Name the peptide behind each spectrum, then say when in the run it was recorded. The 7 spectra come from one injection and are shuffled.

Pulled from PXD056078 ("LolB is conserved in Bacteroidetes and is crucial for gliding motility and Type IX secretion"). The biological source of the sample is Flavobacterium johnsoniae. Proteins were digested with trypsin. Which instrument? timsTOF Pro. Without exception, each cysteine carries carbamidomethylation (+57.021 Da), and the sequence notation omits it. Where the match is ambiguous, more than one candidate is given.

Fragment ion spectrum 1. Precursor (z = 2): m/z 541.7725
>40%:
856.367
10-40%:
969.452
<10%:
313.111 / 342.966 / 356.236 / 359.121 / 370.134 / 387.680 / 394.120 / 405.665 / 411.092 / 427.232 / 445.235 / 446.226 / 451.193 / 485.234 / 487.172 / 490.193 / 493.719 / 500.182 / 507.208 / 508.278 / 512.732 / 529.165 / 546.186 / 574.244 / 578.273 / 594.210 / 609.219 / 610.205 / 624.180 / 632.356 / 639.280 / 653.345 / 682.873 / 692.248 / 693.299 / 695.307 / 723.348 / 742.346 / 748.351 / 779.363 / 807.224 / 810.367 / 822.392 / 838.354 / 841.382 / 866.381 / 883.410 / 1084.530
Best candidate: IIYDDQSTK (near certain)
Ion assignments:
- 359.121: int DDQ
- 445.235: y4-18
- 446.226: y4-17
- 485.234: y8(2+)
- 507.208: int IYDD
- 578.273: y5
- 693.299: y6
- 748.351: b6
- 838.354: y7-18
- 856.367: y7
- 969.452: y8
tR = 16.3 min

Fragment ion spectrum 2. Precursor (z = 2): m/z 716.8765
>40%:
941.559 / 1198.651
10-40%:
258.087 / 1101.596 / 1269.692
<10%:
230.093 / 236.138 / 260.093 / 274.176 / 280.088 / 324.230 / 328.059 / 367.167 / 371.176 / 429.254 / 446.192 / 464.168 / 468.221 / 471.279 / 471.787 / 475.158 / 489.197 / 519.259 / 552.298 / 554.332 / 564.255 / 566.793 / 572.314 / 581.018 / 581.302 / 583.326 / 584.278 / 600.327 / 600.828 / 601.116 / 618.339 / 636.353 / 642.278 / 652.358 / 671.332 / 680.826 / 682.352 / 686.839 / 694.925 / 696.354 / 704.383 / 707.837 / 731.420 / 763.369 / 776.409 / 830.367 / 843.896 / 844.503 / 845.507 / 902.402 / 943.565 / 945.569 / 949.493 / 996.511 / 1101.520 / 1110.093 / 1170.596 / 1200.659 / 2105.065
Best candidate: YAPCPLLVNMVR (near certain)
Ion assignments:
- 324.230: int PLL
- 371.176: int CPL
- 471.279: y8(2+)
- 618.339: y5
- 731.420: y6
- 844.503: y7
- 941.559: y8
- 1101.596: y9
- 1198.651: y10
- 1269.692: y11
tR = 45.2 min

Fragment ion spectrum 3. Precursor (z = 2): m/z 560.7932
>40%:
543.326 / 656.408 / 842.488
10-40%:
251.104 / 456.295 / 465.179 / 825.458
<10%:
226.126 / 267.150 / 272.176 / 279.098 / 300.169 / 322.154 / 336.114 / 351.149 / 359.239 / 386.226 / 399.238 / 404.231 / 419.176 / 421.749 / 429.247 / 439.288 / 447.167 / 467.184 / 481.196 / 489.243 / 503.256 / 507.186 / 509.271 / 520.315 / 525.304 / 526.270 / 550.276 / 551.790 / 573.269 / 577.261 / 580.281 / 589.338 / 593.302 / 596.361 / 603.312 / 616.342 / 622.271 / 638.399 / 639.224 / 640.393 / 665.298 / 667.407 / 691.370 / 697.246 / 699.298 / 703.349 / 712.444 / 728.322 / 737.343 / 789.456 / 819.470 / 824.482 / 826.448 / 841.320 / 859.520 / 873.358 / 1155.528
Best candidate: DYWLSPIAR (near certain)
Ion assignments:
- 251.104: a2
- 272.176: int WL-28
- 279.098: b2
- 300.169: int WL
- 359.239: y3
- 421.749: y7(2+)
- 447.167: b3-18
- 456.295: y4
- 465.179: b3
- 543.326: y5
- 551.790: precursor-18(2+)
- 638.399: y6-18
- 656.408: y6
- 665.298: b5
- 824.482: y7-18
- 825.458: y7-17
- 842.488: y7
tR = 42.2 min

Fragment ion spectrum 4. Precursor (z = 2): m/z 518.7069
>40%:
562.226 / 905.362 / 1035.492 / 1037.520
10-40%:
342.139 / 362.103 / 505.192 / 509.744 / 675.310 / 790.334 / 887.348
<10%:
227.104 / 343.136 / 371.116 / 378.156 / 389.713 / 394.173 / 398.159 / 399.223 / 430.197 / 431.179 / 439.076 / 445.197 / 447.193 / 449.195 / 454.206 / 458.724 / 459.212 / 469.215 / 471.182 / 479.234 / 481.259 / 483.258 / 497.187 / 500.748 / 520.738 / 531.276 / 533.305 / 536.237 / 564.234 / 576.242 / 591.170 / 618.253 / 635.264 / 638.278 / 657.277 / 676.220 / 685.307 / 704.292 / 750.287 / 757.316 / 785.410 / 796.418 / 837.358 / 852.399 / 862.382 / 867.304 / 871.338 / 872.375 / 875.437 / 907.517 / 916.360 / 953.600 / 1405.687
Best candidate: MDDIGYGEH (near certain)
Ion assignments:
- 342.139: y3
- 362.103: b3
- 562.226: y5
- 675.310: y6
- 790.334: y7
- 887.348: y8-18
- 905.362: y8
tR = 19.7 min

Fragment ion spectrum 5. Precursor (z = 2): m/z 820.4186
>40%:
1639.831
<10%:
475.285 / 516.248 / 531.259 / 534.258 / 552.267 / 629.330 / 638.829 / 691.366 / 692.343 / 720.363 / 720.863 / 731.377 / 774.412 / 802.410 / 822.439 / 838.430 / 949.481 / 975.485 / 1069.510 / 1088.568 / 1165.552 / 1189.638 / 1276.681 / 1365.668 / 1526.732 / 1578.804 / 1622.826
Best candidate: LSYSTLHFTDNLTK (near certain)
Ion assignments:
- 475.285: y4
- 534.258: b5-18
- 552.267: b5
- 638.829: y11(2+)
- 691.366: y6
- 720.363: y12(2+)
- 720.863: y12(2+) 13C
- 774.412: a7
- 802.410: b7
- 838.430: y7
- 949.481: b8
- 975.485: y8
- 1088.568: y9
- 1165.552: b10
- 1189.638: y10
- 1526.732: y13
- 1639.831: precursor
tR = 35.8 min

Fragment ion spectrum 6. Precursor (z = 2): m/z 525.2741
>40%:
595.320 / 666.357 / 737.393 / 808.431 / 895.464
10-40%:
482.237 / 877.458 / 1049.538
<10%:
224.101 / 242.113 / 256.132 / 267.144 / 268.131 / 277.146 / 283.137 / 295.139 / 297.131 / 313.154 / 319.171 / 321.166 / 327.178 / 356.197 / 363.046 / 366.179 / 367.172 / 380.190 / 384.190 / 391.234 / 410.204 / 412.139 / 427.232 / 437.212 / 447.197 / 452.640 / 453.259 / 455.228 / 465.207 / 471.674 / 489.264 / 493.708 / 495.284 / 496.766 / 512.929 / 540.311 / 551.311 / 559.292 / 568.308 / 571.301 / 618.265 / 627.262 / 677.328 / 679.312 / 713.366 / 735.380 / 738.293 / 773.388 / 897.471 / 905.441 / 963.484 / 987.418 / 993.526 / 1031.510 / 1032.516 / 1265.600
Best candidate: GPSAAALYGSR (near certain)
Ion assignments:
- 224.101: b3-18
- 242.113: b3
- 295.139: b4-18
- 313.154: b4
- 319.171: y3
- 366.179: b5-18
- 384.190: b5
- 427.232: a6
- 437.212: b6-18
- 455.228: b6
- 465.207: y4-17
- 482.237: y4
- 496.766: y10(2+)
- 540.311: a7
- 568.308: b7
- 595.320: y5
- 666.357: y6
- 713.366: b8-18
- 737.393: y7
- 808.431: y8
- 877.458: y9-18
- 895.464: y9
- 1049.538: precursor
tR = 21.1 min

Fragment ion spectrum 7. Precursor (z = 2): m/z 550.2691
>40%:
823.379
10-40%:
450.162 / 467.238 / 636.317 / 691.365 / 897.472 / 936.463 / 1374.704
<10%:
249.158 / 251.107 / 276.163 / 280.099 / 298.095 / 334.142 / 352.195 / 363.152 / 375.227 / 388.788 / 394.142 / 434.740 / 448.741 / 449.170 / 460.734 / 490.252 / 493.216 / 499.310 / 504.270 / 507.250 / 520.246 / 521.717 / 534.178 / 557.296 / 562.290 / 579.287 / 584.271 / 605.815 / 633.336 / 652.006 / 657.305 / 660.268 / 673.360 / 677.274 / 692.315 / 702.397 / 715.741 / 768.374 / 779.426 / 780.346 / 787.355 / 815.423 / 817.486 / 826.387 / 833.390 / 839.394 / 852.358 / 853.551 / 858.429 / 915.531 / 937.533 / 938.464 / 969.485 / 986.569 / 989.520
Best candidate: YIGEFDVEK (very likely)
Ion assignments:
- 249.158: a2
- 334.142: int GEF
- 375.227: y3
- 449.170: int GEFD
- 490.252: y4
- 823.379: y7
- 936.463: y8
tR = 30.1 min